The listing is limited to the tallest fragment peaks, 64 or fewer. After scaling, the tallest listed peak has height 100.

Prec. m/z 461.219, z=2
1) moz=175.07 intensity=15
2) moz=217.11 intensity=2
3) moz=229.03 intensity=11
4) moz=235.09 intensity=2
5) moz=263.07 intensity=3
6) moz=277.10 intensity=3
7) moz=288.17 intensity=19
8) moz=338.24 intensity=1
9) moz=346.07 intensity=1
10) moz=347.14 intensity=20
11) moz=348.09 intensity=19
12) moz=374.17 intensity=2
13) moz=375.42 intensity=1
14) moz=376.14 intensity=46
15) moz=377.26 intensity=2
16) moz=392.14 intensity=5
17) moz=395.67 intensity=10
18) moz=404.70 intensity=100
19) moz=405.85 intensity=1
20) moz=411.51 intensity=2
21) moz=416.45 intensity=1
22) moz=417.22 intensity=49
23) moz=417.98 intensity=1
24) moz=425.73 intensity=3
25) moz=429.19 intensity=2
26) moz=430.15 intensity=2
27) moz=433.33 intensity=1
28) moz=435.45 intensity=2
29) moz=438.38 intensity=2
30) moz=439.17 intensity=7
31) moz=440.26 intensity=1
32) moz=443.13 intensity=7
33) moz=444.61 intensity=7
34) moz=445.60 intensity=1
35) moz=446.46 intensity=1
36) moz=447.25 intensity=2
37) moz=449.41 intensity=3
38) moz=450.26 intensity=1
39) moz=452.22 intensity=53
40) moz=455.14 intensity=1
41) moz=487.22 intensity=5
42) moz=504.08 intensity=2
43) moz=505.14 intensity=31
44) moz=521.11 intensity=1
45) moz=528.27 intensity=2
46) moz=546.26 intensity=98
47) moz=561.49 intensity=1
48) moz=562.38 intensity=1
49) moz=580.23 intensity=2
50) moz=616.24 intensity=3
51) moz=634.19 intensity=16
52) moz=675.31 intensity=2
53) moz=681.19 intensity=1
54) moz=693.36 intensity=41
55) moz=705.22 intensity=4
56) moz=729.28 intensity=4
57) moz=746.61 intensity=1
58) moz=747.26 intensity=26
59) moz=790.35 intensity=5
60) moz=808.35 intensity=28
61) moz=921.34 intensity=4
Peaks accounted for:
y1: 175.07
b2: 229.03
y2: 288.17
y5++: 347.14
b3: 376.14
b3 M+1: 377.26
y6-H2O++: 395.67
y6++: 404.70
y3: 417.22
p-H2O++: 452.22
b4-H2O: 487.22
b4: 505.14
y4: 546.26
b5-H2O: 616.24
b5: 634.19
y5: 693.36
b6-H2O: 729.28
b6: 747.26
y6-H2O: 790.35
y6: 808.35
Best match: [+42.0106]-ADFEELR
Certainty: 0.50
Close rivals: [+42.0106]-ADFEEIR, probability 0.50
These differ only by I and L, which have the same mass.
Observed mass: 920.423 Da

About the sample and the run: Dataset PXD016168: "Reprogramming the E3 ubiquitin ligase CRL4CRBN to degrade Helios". The sample is from Homo sapiens. Sample conditions: run type: fraction series; strain: Jurkat; material: cells; health: T-cell acute lymphoblastic leukemia cell line; time: 4 hours; tmt channels: vehicle (DMSO) x3, ALV1 1 µM, ALV2 1 µM; fraction: 1. Protease for the digest: trypsin. Fragment spectra were generated by CID and measured on Orbitrap Fusion Lumos. MS2 resolution: low (0.5 m/z tolerance).